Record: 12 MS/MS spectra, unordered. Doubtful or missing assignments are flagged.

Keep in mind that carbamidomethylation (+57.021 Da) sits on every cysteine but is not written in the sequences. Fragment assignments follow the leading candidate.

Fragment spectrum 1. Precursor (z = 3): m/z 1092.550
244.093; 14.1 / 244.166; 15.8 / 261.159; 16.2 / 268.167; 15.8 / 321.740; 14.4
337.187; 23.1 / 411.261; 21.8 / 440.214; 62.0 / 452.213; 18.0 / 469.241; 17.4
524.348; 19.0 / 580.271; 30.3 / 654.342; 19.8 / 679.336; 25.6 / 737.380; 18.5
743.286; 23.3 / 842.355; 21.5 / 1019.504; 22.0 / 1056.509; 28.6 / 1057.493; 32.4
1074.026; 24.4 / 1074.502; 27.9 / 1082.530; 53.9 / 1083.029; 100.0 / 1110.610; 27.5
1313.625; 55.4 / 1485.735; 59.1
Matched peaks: none
Candidate sequences: unassigned

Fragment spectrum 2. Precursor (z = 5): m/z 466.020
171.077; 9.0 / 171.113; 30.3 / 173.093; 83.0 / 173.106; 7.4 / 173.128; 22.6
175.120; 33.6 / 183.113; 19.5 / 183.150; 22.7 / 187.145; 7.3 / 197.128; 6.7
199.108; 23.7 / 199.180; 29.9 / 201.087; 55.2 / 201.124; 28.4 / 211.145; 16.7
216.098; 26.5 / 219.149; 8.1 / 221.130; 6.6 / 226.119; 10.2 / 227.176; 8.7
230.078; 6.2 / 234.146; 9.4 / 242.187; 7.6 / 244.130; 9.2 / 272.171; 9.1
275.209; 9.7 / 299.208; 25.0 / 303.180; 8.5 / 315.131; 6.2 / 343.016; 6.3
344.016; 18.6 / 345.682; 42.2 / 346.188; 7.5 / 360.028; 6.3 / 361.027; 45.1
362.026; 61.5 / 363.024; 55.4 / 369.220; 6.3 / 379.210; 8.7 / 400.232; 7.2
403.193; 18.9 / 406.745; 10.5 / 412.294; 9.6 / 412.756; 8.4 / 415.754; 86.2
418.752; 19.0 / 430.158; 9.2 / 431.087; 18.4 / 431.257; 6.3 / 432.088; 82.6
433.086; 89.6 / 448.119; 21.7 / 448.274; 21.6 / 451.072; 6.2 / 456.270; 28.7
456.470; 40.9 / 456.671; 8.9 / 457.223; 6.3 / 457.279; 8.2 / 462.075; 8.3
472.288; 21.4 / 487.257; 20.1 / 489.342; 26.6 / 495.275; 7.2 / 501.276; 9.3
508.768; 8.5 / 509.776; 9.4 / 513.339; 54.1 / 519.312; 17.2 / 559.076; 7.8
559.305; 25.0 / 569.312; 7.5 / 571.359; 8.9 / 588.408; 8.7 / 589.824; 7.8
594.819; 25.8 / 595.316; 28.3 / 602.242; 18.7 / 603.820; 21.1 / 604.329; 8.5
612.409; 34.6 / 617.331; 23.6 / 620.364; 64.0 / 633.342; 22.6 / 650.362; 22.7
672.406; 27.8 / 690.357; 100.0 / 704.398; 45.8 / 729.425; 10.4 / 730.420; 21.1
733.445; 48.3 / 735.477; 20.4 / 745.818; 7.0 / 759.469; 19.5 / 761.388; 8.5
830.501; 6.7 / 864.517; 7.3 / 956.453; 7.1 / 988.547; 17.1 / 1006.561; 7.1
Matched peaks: none
Candidate sequences: none found

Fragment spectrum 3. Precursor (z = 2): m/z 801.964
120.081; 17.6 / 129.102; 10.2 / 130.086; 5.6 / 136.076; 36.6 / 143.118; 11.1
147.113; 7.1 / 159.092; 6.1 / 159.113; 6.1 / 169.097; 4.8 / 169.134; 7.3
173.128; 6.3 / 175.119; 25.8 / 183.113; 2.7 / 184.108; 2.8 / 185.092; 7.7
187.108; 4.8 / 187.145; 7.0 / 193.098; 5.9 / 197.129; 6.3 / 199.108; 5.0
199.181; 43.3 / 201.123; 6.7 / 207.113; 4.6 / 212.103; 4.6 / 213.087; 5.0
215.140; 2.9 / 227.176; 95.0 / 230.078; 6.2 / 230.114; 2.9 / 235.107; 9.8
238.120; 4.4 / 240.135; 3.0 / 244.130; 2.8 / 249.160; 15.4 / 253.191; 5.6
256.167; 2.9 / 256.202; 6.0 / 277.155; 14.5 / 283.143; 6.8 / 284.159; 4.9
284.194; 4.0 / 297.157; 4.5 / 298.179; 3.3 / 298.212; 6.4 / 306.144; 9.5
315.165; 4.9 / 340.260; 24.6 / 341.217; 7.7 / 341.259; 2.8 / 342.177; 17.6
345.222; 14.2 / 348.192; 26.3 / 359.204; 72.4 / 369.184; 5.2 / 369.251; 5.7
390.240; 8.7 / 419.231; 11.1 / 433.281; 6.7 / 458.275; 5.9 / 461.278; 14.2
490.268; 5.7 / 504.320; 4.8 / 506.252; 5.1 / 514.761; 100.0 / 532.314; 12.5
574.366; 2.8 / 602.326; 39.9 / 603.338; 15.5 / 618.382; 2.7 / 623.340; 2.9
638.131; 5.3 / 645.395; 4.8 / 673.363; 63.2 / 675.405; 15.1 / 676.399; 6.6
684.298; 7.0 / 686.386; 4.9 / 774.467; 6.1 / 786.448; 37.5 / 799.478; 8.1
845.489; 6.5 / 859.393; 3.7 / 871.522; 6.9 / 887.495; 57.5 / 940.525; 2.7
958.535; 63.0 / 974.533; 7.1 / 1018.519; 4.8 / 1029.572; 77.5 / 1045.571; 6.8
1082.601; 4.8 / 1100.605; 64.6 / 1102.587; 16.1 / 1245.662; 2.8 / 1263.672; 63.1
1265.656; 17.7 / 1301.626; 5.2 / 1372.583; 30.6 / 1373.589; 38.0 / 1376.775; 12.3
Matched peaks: 227.176 [b2] | 1100.605 [y9] | 199.181 [a2] | 786.448 [y6] | 136.076 [immonium Y] | 175.119 [y1] | 390.240 [b3] | 799.478 [b7-H2O] | 315.165 [int LNS] | 686.386 [b6-H2O] | 1082.601 [y9-H2O] | 297.157 [int LNS-H2O]
Candidate sequences: {"IIYLNSIQQLEIR": "high, 90%"}
Modified residues: none; Explained intensity: 22%; Backbone bonds with an ion: 5 of 12; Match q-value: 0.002

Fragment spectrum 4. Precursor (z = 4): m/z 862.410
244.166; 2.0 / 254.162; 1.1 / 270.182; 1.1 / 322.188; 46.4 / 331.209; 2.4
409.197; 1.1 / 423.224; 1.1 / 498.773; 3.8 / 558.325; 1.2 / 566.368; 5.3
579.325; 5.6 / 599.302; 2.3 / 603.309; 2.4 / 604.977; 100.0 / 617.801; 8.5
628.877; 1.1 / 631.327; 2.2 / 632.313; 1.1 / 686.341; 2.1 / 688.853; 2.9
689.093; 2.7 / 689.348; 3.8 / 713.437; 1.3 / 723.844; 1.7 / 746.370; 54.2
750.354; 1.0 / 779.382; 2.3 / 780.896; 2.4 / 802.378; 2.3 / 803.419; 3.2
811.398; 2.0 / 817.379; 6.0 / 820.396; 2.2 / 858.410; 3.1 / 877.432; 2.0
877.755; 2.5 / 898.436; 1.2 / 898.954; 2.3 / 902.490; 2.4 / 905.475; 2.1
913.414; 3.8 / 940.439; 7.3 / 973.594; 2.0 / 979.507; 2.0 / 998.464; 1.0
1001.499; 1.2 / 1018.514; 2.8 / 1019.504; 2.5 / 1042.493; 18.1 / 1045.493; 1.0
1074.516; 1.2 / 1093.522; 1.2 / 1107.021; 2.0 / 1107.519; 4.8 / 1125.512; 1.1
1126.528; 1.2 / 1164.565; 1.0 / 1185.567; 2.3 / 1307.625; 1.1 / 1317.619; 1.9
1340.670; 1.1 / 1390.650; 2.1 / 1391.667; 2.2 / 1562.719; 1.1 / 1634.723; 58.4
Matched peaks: 604.977 [y15^3+] | 1634.723 [b14] | 322.188 [y2] | 1042.493 [b27^3+] | 617.801 [y10^2+] | 817.379 [y7] | 579.325 [int PRLPD] | 1107.519 [b19^2+ isotope] | 686.341 [y17^3+] | 1390.650 [b12] | 877.432 [b22^3+] | 1107.021 [b19^2+] | 723.844 [y12^2+] | 898.436 [y15-NH3^2+] | 1093.522 [b9] | 409.197 [y7^2+] | 254.162 [int PR] | 1164.565 [b10]
Candidate sequences: {"[-17.0265]-QLPEEDLREAPEEDPRLPDNFRPPGEDFR": "high, 90%"}
Modified residues: cyclisation to pyroglutamate on the N-terminus; Explained intensity: 63%; Backbone bonds with an ion: 8 of 28; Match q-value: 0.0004

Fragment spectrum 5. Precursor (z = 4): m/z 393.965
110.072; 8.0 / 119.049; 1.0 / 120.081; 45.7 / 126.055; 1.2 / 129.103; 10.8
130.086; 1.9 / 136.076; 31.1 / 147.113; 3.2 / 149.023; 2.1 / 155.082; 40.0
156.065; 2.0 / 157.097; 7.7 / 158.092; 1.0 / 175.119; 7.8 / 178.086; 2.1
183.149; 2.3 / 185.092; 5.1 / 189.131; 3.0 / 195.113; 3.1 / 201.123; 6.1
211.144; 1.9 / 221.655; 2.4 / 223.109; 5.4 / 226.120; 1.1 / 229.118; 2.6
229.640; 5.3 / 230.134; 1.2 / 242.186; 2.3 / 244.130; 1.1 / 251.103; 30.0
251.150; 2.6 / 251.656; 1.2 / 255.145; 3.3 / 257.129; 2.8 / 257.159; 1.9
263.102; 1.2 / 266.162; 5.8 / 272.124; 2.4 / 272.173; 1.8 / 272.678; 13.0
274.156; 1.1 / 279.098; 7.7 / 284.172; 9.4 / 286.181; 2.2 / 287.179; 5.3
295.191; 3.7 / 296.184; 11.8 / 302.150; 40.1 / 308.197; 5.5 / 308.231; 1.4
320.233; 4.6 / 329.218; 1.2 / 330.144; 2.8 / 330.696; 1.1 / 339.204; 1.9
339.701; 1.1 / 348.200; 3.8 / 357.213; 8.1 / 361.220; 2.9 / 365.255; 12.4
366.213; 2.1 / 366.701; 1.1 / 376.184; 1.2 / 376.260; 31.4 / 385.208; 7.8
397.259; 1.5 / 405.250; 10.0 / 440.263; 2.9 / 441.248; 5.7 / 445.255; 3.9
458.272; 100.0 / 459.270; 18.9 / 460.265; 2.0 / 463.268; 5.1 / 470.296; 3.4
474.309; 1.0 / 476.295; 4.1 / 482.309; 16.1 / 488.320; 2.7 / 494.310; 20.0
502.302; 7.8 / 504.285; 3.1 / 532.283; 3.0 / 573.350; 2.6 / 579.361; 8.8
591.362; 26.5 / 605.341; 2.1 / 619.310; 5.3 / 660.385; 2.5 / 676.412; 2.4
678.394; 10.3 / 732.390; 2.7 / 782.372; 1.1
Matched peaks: 120.081 [immonium F] | 136.076 [immonium Y] | 591.362 [y5] | 494.310 [y4] | 296.184 [y5^2+] | 129.103 [y1-H2O] | 678.394 [y6] | 284.172 [y2] | 357.213 [b3] | 110.072 [immonium H] | 266.162 [y2-H2O] | 308.197 [int PPL] | 476.295 [y4-H2O] | 445.255 [int PPLH] | 348.200 [int PLH] | 470.296 [b4] | 147.113 [y1] | 504.285 [int KDLF] | 732.390 [b6] | 660.385 [y6-H2O] | 242.186 [b2] | 130.086 [y1-NH3] | 339.204 [b3-H2O] | 397.259 [y3] | 376.184 [int DLF] | 329.218 [a3] | 366.701 [b6^2+] | 339.701 [y6^2+] | 330.696 [y6-H2O^2+]
Candidate sequences: {"LKDLFDYSPPLHK": "very high, 99%"}
Modified residues: none; Explained intensity: 32%; Backbone bonds with an ion: 10 of 12; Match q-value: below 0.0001

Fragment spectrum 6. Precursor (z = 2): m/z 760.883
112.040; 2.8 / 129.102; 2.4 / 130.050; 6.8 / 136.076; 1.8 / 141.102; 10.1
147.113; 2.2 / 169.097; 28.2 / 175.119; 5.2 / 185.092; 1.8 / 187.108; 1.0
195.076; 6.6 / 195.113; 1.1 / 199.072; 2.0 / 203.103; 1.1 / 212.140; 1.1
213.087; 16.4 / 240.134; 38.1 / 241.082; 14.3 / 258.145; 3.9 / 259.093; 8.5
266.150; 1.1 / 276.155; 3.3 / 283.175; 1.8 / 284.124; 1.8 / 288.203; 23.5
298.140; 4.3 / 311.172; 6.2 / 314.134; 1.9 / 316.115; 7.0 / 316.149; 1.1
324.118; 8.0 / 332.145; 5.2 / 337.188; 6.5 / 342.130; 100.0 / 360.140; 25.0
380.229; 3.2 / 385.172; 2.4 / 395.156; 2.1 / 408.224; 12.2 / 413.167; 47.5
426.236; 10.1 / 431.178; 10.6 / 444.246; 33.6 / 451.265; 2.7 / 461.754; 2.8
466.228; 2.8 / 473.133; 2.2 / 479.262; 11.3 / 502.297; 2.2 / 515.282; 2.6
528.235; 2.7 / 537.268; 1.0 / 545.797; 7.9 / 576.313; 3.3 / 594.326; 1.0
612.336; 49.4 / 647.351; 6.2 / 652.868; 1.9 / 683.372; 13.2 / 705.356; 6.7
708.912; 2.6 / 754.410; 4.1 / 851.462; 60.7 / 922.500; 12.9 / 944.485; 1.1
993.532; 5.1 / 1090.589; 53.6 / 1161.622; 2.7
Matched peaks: 342.130 [b3-H2O] | 851.462 [y9] | 1090.589 [y12] | 612.336 [y6] | 413.167 [b4-H2O] | 240.134 [int APA] | 444.246 [y4] | 169.097 [int AP] | 360.140 [b3] | 241.082 [b2-H2O] | 683.372 [y7] | 922.500 [y10] | 408.224 [int PAAPA] | 479.262 [int PAAPAA] | 431.178 [b4] | 426.236 [y9^2+] | 141.102 [int AP-CO] | 259.093 [b2] | 545.797 [y12^2+] | 130.050 [b1] | 337.188 [int PAAP] | 311.172 [int APAA] | 332.145 [a3] | 993.532 [y11] | 298.140 [int PAE] | 754.410 [y8] | 258.145 [y2-H2O] | 276.155 [y2] | 466.228 [int PAPAE] | 461.754 [y10^2+] | 1161.622 [y13] | 528.235 [b5] | 515.282 [y5] | 129.102 [y1-H2O] | 147.113 [y1] | 266.150 [int PAP] | 594.326 [y6-H2O]
Candidate sequences: {"[+42.0106]-SETAPAAPAAPAPAEK": "very high, 99%"}
Modified residues: acetylation on the N-terminus; Explained intensity: 83%; Backbone bonds with an ion: 14 of 15; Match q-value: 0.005

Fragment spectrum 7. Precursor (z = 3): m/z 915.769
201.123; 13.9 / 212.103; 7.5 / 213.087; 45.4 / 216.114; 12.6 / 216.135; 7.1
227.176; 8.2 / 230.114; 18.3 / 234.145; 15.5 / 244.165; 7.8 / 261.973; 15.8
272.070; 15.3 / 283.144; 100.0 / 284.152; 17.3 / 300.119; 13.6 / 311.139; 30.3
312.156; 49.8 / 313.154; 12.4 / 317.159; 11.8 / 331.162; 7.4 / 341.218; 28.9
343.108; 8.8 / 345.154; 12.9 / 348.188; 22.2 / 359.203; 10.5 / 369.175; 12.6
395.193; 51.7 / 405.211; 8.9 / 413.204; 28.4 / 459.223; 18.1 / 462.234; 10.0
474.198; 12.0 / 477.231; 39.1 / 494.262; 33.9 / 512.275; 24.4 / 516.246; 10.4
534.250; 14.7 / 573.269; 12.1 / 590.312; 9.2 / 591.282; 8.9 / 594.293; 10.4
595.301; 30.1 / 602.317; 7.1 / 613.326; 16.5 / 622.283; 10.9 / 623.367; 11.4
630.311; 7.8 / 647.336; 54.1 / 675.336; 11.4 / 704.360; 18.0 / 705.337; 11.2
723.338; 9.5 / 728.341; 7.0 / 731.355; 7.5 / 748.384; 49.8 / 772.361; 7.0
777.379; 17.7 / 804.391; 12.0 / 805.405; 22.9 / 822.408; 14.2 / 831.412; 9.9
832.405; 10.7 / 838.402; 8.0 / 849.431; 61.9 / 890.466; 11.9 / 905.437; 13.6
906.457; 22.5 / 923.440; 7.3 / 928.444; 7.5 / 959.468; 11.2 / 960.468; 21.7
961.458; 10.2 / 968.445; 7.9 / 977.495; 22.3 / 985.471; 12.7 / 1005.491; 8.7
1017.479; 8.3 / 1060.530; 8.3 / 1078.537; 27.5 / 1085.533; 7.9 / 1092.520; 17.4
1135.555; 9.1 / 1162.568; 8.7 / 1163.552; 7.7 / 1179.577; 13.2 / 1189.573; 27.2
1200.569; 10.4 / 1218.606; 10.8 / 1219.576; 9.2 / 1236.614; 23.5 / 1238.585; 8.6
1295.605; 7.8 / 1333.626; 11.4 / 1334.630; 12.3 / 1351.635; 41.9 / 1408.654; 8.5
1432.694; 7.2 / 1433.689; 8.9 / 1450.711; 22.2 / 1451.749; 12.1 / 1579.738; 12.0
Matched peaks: none
Candidate sequences: no reliable match

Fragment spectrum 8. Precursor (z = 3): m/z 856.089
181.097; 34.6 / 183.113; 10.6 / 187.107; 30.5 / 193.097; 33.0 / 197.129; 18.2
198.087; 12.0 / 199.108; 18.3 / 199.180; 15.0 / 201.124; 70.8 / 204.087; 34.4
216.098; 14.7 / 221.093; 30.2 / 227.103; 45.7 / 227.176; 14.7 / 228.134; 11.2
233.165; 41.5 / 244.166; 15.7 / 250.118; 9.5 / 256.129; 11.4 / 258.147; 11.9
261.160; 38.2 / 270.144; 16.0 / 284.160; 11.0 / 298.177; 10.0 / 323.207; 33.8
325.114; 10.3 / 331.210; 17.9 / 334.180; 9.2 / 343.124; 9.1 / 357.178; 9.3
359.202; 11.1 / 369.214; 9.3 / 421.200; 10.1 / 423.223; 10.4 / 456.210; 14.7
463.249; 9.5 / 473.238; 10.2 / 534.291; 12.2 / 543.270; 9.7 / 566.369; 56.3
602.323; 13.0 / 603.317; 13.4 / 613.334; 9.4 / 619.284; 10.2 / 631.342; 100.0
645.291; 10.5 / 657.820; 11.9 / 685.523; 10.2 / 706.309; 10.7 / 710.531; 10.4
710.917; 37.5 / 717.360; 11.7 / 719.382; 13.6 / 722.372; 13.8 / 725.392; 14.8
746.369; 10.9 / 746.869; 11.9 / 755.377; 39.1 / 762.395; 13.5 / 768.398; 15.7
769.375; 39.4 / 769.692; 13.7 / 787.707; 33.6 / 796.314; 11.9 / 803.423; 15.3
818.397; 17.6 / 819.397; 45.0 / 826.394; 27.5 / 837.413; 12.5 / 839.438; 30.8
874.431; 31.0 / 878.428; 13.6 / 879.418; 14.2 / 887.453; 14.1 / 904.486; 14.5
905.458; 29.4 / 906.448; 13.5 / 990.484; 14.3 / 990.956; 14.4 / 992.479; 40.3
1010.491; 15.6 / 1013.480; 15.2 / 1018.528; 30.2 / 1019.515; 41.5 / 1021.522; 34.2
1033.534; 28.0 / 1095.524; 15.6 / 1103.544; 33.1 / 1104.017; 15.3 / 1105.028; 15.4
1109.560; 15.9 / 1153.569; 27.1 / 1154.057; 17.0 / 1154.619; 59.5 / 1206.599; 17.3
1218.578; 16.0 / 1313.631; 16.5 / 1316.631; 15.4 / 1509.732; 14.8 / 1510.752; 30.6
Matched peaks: none
Candidate sequences: unknown

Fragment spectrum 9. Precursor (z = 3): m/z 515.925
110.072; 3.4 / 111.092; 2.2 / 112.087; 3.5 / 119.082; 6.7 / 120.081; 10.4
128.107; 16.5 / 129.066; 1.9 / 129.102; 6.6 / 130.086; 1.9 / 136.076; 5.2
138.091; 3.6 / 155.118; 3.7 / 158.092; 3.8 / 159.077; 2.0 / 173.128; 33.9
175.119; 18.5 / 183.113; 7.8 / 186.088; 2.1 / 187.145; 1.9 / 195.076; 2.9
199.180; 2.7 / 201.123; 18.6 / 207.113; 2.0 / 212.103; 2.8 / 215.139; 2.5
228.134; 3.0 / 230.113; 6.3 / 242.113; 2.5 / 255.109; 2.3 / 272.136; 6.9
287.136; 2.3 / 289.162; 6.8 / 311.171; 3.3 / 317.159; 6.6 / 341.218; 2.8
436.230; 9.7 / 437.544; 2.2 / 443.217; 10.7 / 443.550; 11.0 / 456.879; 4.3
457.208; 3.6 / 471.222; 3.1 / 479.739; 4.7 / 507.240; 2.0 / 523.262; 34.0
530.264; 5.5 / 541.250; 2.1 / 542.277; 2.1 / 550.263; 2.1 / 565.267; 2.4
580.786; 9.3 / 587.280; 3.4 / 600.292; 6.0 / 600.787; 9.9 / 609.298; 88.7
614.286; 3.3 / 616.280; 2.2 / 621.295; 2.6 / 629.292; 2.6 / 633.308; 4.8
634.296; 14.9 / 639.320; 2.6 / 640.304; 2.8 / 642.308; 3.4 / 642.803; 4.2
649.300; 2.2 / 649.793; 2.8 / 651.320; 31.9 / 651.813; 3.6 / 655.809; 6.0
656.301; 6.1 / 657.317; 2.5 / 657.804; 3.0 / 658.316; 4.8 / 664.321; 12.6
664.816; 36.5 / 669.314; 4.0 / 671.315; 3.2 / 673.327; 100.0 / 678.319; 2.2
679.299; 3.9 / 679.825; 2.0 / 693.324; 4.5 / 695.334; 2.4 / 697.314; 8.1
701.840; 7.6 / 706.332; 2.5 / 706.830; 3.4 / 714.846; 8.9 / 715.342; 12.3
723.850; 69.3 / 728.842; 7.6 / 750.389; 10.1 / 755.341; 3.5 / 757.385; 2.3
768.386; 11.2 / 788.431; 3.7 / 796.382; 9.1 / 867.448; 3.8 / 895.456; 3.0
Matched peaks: none
Candidate sequences: unknown

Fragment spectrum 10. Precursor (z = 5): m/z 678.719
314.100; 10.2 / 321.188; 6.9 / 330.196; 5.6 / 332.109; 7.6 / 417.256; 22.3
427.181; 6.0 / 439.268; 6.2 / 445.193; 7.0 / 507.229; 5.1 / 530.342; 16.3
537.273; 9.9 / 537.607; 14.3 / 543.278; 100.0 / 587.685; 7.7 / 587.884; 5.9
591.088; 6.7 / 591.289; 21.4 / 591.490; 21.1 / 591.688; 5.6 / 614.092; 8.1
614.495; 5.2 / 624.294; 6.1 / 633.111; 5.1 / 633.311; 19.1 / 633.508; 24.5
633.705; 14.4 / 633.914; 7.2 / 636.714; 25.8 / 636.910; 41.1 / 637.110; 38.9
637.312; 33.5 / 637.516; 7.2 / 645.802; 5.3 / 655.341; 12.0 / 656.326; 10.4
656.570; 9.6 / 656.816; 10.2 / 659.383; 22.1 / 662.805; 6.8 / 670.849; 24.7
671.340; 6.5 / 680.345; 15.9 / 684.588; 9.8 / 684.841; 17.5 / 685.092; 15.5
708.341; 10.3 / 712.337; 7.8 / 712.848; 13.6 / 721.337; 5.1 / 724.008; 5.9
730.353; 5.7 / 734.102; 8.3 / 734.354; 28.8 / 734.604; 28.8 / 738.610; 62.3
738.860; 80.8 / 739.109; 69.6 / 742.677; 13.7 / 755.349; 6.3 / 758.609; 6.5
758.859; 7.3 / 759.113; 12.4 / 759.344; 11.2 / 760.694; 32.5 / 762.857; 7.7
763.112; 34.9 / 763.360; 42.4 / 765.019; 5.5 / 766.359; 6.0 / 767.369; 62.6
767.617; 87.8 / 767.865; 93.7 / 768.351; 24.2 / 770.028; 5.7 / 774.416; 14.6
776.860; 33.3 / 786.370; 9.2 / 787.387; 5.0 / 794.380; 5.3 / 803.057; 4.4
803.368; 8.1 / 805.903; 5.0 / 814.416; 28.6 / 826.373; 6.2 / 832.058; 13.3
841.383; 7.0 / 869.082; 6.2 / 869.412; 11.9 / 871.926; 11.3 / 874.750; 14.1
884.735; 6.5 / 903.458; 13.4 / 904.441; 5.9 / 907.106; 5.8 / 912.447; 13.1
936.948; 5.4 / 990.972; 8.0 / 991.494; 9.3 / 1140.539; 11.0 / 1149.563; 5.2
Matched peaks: none
Candidate sequences: unknown

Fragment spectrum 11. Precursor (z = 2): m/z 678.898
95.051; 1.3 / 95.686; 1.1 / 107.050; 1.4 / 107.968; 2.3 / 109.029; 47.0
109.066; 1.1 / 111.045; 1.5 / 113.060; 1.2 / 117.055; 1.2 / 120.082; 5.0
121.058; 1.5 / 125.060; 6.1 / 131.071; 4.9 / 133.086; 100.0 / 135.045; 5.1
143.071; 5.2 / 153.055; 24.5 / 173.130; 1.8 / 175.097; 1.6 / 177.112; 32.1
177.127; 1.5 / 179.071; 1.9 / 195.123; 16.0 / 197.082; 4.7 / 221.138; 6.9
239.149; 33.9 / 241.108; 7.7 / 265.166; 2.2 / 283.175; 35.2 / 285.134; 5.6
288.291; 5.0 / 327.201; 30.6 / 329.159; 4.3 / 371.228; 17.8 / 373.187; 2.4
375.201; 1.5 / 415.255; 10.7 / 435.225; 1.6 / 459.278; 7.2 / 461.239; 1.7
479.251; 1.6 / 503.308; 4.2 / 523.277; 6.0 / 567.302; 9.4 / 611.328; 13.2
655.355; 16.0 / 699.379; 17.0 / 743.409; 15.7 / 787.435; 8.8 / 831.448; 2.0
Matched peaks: none
Candidate sequences: unassigned

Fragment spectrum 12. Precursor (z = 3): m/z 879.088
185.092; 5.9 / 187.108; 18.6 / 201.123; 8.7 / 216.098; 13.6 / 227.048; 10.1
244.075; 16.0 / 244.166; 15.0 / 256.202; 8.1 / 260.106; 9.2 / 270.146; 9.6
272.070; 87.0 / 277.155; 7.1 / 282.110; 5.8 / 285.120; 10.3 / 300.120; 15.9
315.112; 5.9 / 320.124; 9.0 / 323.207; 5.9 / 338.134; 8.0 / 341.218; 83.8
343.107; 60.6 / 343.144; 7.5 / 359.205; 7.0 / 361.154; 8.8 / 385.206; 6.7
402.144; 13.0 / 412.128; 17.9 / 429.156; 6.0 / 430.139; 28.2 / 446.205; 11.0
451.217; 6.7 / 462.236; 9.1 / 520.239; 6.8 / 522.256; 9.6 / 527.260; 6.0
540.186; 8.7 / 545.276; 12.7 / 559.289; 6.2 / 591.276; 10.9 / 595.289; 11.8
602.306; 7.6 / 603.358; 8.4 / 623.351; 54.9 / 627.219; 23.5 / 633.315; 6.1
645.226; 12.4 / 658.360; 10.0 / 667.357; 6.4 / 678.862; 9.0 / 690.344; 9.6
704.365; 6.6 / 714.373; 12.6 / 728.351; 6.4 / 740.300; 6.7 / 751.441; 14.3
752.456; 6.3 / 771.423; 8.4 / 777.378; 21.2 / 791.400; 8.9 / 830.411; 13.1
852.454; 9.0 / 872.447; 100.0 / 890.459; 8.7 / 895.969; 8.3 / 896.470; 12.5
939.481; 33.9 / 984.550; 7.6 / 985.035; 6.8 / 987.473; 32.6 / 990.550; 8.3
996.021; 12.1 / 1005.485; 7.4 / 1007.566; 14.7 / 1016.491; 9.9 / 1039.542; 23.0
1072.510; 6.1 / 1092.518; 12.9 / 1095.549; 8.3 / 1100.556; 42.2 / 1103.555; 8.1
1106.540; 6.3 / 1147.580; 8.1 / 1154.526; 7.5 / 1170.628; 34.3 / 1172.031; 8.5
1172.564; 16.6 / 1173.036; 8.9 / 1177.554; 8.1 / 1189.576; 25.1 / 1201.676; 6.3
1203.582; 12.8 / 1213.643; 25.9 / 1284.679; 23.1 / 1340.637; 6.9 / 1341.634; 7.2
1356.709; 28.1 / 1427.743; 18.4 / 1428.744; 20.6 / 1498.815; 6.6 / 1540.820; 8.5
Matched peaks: none
Candidate sequences: no reliable match

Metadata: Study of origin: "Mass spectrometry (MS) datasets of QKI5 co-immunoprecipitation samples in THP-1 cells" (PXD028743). The biological source of the sample is Homo sapiens. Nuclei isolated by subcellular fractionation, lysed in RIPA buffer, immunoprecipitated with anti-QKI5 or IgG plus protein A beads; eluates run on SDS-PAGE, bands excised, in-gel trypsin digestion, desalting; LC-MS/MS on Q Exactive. Sample details: strain: THP-1; material: nuclear lysate; treatment: anti-QKI5 immunoprecipitation. The proteins underwent trypsin digestion. Mass spectrometer Q Exactive, fragmentation HCD.